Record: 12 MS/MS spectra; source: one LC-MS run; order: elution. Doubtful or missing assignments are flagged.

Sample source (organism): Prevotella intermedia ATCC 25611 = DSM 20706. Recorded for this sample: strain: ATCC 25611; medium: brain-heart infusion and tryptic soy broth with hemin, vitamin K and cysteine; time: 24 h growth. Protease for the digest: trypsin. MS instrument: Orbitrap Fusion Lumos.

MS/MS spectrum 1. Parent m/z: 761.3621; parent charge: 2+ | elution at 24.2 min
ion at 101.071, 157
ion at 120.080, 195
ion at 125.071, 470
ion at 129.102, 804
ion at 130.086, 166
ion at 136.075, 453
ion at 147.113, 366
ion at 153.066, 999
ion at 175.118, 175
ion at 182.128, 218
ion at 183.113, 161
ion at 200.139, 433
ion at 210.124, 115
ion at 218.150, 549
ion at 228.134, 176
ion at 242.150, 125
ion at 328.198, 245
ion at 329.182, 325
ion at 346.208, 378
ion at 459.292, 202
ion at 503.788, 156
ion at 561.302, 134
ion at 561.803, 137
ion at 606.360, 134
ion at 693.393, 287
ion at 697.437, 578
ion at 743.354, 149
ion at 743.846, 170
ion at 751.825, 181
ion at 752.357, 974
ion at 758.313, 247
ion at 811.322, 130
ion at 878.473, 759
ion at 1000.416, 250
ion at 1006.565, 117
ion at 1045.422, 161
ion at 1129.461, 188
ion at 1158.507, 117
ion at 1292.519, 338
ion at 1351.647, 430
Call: (ac)-GADDDKGQSFIQAK
P(correct): 85%
Order not fixed by the main ion series: G1-A2, G7-Q8
Assignments:
101.071 immonium Q
120.080 immonium F
129.102 y1-H2O
130.086 y1-NH3
147.113 y1
153.066 b2-H2O
200.139 y2-H2O
218.150 y2
242.150 internal IQ
328.198 y3-H2O
329.182 y3-NH3
346.208 y3
459.292 y4
503.788 y9^2
561.302 y10^2
561.803 y10^2 iso1
606.360 y5
693.393 y6
752.357 parent-H2O^2
811.322 b8-H2O
878.473 y8
1006.565 y9
1045.422 b10-H2O
1158.507 b11-H2O
1351.647 y12

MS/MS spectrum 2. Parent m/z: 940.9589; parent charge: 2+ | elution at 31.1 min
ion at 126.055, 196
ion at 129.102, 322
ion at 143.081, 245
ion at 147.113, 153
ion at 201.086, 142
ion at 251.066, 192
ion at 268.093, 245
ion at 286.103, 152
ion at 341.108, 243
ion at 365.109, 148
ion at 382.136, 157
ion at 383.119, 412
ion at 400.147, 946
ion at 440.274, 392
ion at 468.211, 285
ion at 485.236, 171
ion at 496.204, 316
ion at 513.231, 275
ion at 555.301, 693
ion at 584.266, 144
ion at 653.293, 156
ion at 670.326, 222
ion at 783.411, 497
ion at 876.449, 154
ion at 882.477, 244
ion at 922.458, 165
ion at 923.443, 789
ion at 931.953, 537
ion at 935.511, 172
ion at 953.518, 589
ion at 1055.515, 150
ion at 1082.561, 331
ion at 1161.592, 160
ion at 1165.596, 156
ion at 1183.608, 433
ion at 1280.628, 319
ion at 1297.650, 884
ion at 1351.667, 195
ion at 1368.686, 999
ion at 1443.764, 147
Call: (ac)-QDNLANTEAVLDDRHK
P(correct): 60%
Assignments:
129.102 y1-H2O
143.081 a1
147.113 y1
201.086 internal EA
268.093 b2-H2O
286.103 b2
382.136 b3-H2O
383.119 b3-NH3
400.147 b3
440.274 y3
485.236 a4
496.204 b4-NH3
513.231 b4
555.301 y4
584.266 b5
670.326 y5
783.411 y6
882.477 y7
931.953 parent-H2O^2
935.511 y8-H2O
953.518 y8
1082.561 y9
1165.596 y10-H2O
1183.608 y10
1280.628 y11-NH3
1297.650 y11
1351.667 y12-NH3
1368.686 y12

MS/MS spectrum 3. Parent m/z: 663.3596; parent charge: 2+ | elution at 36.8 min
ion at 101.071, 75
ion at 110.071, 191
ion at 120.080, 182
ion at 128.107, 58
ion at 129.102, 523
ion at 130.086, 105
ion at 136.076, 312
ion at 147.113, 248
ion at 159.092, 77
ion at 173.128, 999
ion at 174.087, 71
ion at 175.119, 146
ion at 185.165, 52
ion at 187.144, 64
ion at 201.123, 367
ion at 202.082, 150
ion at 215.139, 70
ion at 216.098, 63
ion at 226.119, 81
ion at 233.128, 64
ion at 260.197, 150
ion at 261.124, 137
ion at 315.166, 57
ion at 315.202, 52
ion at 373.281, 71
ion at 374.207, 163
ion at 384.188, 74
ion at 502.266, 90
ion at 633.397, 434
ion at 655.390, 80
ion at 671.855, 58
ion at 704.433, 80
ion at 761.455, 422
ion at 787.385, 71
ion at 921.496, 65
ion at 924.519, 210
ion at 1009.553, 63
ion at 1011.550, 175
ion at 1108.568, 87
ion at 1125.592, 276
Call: TVNSYGAPYILK
P(correct): 99%
Protein's organism: Prevotella intermedia; Order not fixed by the main ion series: T1-V2, P8-Y9
Assignments:
129.102 y1-H2O
130.086 y1-NH3
136.076 immonium Y
147.113 y1
173.128 a2
174.087 internal NS-CO
201.123 b2
202.082 internal NS
226.119 internal GAP
233.128 internal PY-CO
260.197 y2
261.124 internal PY
315.166 b3
373.281 y3
374.207 internal PYI
384.188 b4-H2O
633.397 y5
704.433 y6
761.455 y7
924.519 y8
1011.550 y9
1108.568 y10-NH3
1125.592 y10

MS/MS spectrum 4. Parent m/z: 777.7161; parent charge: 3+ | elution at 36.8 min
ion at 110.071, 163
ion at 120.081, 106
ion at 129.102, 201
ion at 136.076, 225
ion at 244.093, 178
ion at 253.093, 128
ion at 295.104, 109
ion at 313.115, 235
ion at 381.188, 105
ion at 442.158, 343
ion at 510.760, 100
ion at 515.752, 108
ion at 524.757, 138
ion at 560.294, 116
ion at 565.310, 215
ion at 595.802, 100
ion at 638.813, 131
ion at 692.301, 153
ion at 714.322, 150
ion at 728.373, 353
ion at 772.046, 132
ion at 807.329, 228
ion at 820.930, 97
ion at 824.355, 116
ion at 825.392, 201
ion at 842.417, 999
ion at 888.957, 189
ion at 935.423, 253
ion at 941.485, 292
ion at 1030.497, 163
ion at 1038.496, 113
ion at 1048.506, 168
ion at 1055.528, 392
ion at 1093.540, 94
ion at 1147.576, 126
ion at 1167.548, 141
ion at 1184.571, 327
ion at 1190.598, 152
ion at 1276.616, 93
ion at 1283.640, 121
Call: (pyro)-ESNELHDKLVENVNYFRDK
P(correct): 75%
Assignments:
110.071 immonium H
120.081 immonium F
129.102 y1-H2O
136.076 immonium Y
244.093 internal NE
253.093 internal HD
295.104 b3-H2O
313.115 b3
381.188 internal HDK
442.158 b4
515.752 b9-H2O^2
524.757 b9^2
565.310 y4
638.813 b11^2
692.301 b6
728.373 y5
772.046 parent-NH3^3
807.329 b7
825.392 y6-NH3
842.417 y6
888.957 y14^2
935.423 b8
941.485 y7
1030.497 b9-H2O
1038.496 y8-NH3
1048.506 b9
1055.528 y8
1147.576 b10
1167.548 y9-NH3
1184.571 y9
1276.616 b11
1283.640 y10

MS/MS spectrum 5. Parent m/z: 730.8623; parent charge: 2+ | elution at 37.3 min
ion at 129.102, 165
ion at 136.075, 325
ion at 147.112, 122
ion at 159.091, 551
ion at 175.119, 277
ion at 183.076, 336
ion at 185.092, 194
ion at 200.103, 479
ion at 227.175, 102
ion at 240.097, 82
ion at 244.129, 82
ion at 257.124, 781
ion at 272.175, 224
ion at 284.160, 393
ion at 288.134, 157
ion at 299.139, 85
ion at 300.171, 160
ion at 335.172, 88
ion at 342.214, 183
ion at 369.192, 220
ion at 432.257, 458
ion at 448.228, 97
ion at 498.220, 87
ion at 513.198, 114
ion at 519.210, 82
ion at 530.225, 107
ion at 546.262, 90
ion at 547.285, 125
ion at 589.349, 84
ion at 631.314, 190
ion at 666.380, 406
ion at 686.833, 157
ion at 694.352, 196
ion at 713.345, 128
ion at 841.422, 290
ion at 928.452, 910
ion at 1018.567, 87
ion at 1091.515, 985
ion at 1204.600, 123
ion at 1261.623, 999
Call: AQGLYSFFDKER
P(correct): 99%
Protein's organism: Prevotella intermedia; Order not fixed by the main ion series: A1-Q2, K10-E11
Assignments:
136.075 immonium Y
175.119 y1
183.076 b2-NH3
200.103 b2
240.097 b3-NH3
244.129 internal DK
257.124 b3
432.257 y3
546.262 y8^2
547.285 y4
631.314 y10^2
686.833 y11-NH3^2
694.352 y5
841.422 y6
928.452 y7
1091.515 y8
1204.600 y9
1261.623 y10

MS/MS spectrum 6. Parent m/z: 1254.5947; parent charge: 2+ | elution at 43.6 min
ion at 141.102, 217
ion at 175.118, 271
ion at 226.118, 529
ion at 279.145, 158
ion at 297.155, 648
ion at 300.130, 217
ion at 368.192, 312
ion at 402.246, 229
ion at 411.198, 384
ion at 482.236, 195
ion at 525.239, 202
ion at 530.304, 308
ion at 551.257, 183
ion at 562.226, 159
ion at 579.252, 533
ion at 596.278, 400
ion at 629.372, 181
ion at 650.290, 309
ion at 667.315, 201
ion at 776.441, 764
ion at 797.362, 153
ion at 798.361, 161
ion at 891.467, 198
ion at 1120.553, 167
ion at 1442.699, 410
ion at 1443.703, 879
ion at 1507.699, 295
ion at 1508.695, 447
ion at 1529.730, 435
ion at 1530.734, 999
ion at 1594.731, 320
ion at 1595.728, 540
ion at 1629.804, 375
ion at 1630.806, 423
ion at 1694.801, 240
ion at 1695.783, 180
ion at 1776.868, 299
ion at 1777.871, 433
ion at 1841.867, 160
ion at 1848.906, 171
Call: APQANNAFVSLEM(ox)NNDFVQNLR
P(correct): 75%
Assignments:
141.102 a2
175.118 y1
226.118 internal PQ
279.145 b3-H2O
297.155 b3
300.130 internal ANN
368.192 b4
402.246 y3
411.198 internal PQAN
482.236 b5
525.239 internal PQANN
530.304 y4
579.252 b6-NH3
596.278 b6
629.372 y5
650.290 b7-NH3
667.315 b7
776.441 y6
797.362 b8-NH3
891.467 y7
1630.806 y14-CH4SO
1694.801 y14
1841.867 y15

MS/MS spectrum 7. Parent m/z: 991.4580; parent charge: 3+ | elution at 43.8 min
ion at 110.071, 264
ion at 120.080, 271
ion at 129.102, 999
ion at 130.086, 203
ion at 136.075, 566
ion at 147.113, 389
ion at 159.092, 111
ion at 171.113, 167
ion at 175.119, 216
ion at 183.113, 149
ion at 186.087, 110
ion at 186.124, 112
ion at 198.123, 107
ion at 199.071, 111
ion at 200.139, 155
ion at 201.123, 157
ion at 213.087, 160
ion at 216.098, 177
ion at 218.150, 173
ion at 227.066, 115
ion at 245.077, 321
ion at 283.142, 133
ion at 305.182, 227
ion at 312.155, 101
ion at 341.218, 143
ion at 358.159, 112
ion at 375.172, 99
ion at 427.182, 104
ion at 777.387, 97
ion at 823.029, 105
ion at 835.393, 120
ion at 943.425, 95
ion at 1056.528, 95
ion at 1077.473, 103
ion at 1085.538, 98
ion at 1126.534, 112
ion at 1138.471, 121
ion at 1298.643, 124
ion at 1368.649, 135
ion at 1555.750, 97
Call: EDLSQM(ox)N(deam)LLVEEWGGKYQC(cam)QEISAK
P(correct): 70%
Not ruled out: EDLSQ(deam)M(ox)NLLVEEWGGKYQC(cam)QEISAK 15%
Protein's organism: Prevotella intermedia
Assignments for the first candidate:
129.102 y1-H2O
130.086 y1-NH3
136.075 immonium Y
147.113 y1
159.092 immonium W
200.139 y2-H2O
201.123 y2-NH3
218.150 y2
227.066 b2-H2O
245.077 b2
305.182 y3
358.159 b3
427.182 b4-H2O
835.393 y7
1126.534 y9
1368.649 y12

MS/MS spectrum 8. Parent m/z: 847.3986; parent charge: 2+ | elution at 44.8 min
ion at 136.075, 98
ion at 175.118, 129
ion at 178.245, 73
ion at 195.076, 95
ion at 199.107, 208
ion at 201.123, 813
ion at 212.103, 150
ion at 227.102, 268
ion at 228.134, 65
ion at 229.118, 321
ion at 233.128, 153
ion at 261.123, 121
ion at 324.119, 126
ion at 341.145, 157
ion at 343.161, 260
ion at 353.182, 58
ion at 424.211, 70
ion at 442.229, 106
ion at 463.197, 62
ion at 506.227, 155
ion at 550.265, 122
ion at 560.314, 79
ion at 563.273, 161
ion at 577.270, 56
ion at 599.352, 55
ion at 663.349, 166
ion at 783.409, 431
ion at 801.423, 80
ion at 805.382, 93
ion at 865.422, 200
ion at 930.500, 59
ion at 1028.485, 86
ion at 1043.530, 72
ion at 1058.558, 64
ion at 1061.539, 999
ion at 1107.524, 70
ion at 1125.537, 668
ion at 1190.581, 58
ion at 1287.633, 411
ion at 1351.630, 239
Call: DINPEPYW(ox)LEM(ox)VR
P(correct): 90%
Order not fixed by the main ion series: D1-I2, P4-E5, E10-V12
Assignments:
136.075 immonium Y
175.118 y1
199.107 internal PE-CO
201.123 a2
212.103 internal NP
227.102 internal PE
228.134 internal IN
229.118 b2
233.128 internal PY-CO
261.123 internal PY
341.145 internal NPE
343.161 b3
424.211 y6-H2O^2
463.197 internal PYW(ox)
550.265 y4
563.273 y8^2
599.352 y5-CH4SO
663.349 y5
801.423 y6-CH4SO
865.422 y6
1028.485 y7
1061.539 y8-CH4SO
1107.524 y8-H2O
1125.537 y8
1190.581 y9-CH4SO
1287.633 y10-CH4SO
1351.630 y10

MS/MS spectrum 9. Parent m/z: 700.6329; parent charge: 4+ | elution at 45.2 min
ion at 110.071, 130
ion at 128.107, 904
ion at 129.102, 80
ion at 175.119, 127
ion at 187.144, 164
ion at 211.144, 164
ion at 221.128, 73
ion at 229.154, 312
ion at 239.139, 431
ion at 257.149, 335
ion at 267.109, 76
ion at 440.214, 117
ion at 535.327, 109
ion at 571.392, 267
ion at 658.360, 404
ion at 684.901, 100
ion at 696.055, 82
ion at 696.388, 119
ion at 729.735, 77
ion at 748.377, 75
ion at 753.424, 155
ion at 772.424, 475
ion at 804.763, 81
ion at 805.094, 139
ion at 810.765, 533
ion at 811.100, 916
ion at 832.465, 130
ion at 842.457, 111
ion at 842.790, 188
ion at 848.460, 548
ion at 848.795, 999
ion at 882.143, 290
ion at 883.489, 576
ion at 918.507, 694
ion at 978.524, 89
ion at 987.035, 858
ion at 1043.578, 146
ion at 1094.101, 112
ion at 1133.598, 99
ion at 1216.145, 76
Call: (ac)-LTLDGATIHATSAHGLENRIDGLIIR
P(correct): 85%
Order not fixed by the main ion series: G5-A6, A10-T11, S12-A13, G15-E17, N18-D21, G22-I25
Assignments:
110.071 immonium H
128.107 a1
175.119 y1
229.154 a2
239.139 b2-H2O
257.149 b2
535.327 y9^2
571.392 y5
658.360 y18^3
684.901 y12^2
696.055 y19^3
696.388 y19^3 iso1
729.735 y20^3
753.424 y13^2
772.424 y22^3
810.765 y23^3
811.100 y23^3 iso1
832.465 y15^2
848.460 y24^3
848.795 y24^3 iso1
882.143 y25^3
918.507 y17^2
978.524 y18-NH3^2
987.035 y18^2
1043.578 y19^2
1094.101 y20^2

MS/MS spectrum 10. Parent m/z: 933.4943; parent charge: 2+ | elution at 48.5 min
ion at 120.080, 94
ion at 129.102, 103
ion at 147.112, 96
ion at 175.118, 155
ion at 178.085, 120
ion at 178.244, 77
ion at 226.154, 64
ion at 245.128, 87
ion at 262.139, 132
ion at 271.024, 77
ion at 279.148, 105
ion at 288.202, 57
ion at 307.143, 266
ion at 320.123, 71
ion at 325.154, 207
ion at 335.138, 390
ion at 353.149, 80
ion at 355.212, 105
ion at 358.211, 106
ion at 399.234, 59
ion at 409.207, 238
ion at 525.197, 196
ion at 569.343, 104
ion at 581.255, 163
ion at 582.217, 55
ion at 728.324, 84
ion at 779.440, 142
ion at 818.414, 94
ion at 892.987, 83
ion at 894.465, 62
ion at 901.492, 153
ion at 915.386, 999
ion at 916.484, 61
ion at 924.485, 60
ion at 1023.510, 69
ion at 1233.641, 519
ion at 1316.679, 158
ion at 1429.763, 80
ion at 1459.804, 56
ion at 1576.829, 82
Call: KPFLM(ox)PIEDVFSITGR
P(correct): 90%
Protein's organism: Prevotella intermedia; Order not fixed by the main ion series: K1-P2, F3-M5, P6-I7, V10-G15
Assignments:
120.080 immonium F
175.118 y1
226.154 b2
355.212 b3-H2O
358.211 internal PFL
569.343 b5-CH4SO
779.440 y7
894.465 y8
901.492 parent-CH4SO^2
924.485 parent-H2O^2
1023.510 y9
1233.641 y11
1316.679 y12-CH4SO
1429.763 y13-CH4SO
1576.829 y14-CH4SO

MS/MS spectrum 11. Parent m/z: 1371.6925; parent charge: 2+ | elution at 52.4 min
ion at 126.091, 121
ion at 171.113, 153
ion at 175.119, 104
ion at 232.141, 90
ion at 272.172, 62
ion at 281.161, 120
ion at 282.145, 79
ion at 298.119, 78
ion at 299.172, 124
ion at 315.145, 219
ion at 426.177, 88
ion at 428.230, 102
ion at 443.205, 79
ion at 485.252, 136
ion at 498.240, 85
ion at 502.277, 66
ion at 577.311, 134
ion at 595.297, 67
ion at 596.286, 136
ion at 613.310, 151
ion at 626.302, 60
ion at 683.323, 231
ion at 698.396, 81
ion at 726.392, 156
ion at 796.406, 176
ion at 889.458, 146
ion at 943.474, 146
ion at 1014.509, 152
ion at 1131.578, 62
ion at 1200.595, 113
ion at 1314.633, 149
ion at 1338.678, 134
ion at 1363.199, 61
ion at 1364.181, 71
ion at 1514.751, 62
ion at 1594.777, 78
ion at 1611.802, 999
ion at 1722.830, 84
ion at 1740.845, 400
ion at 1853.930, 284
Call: (ac)-KQWQIYIEPSINWAFLGQHEGR
P(correct): 90%
Order not fixed by the main ion series: S10-I11, H19-E20
Assignments:
171.113 b1
175.119 y1
232.141 y2
281.161 b2-H2O
282.145 b2-NH3
299.172 b2
315.145 internal QW
428.230 internal WQI
443.205 internal QWQ
485.252 b3
498.240 y4
595.297 b4-H2O
596.286 b4-NH3
613.310 b4
626.302 y5
683.323 y6
698.396 a5
726.392 b5
796.406 y7
889.458 b6
943.474 y8
1014.509 y9
1131.578 b8
1200.595 y10
1314.633 y11
1514.751 y13
1594.777 y14-NH3
1611.802 y14
1722.830 y15-H2O
1740.845 y15
1853.930 y16

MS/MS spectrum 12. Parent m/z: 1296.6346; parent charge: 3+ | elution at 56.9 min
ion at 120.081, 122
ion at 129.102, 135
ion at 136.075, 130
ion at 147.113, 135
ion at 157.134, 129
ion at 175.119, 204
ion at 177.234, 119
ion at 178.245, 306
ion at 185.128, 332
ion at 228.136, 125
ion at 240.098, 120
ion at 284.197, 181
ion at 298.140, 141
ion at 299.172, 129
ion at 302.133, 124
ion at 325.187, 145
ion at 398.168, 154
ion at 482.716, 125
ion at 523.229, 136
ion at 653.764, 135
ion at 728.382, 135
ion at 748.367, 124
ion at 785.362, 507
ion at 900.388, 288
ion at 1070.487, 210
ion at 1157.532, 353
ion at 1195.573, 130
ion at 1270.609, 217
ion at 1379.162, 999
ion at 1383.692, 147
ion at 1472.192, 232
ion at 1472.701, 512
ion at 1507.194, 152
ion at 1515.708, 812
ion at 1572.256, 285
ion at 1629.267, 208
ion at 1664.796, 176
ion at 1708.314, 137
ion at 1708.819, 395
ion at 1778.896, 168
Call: AIVSTSANISGEPAAQNYRDISEEILSAVDYVC(cam)TSR selected as M+1
P(correct): 99%
Order not fixed by the main ion series: A1-I2, S4-T5, G11-E12, P13-Q16, N17-E24, A28-V29, Y31-V32, C33-S35
Assignments:
136.075 immonium Y
157.134 a2
175.119 y1
185.128 b2
228.136 internal NI
284.197 b3
298.140 internal EPA
299.172 internal ANI
523.229 y4
785.362 y6
900.388 y7
1070.487 y9
1157.532 y10
1195.573 y20^2
1270.609 y11
1379.162 y24^2
1383.692 y12
1472.192 y26^2
1472.701 y26^2 iso1
1507.194 y27-NH3^2
1515.708 y27^2
1572.256 y28^2
1629.267 y29^2
1664.796 y30^2
1708.314 y31^2
1708.819 y31^2 iso1